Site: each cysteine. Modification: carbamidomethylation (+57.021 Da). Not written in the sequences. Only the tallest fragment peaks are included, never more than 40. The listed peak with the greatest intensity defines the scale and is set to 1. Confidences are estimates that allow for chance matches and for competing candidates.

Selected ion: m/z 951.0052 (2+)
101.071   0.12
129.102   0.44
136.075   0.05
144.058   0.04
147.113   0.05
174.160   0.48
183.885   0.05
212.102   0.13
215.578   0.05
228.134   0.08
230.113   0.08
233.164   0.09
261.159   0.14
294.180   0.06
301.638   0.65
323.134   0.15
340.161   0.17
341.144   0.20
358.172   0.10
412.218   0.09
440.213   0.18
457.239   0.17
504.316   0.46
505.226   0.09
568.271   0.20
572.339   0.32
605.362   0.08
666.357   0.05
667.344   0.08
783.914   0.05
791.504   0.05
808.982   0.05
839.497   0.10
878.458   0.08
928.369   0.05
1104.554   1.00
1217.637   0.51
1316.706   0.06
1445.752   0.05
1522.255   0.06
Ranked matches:
1. QTQVQVLPESGETPLFK | near certain
Mods: none
Chemical formula: C85H137N21O28
Calculated mass: 1899.9942 Da
Precursor error: +0.9 ppm
Backbone bonds with an ion: 11 of 16
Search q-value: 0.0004
Peaks accounted for:
101.071,a1
129.102,y1-H2O
147.113,y1
212.102,b2-H2O
228.134,internal-QV
230.113,b2
233.164,internal-LF-CO
261.159,internal-LF
294.180,y2
340.161,b3-H2O
341.144,b3-NH3
358.172,b3
440.213,b4-NH3
457.239,b4
504.316,y4
568.271,b5-NH3
605.362,y5
666.357,b6-H2O
667.344,b6-NH3
878.458,y8
1104.554,y10
1217.637,y11
1316.706,y12

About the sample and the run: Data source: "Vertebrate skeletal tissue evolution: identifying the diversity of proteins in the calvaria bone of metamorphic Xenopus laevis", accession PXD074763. Organism(s): Xenopus laevis. Stage NF60 calvaria cleaned with collagenase/trypsin and dried, chondroitinase-treated, then extracted sequentially with 4 M guanidine (E1) and 0.5 M EDTA (E2). SP3 cleanup and trypsin digestion, reversed-phase nanoLC on UltiMate 3000 with Q Exactive HF-X, HCD. Experimental condition: material: calvaria bone (frontoparietal); time: stage NF60 (metamorphic tadpole). Proteolysis: trypsin. Spectra from Q Exactive HF-X. Note that fragments of known charge are reported as if singly charged.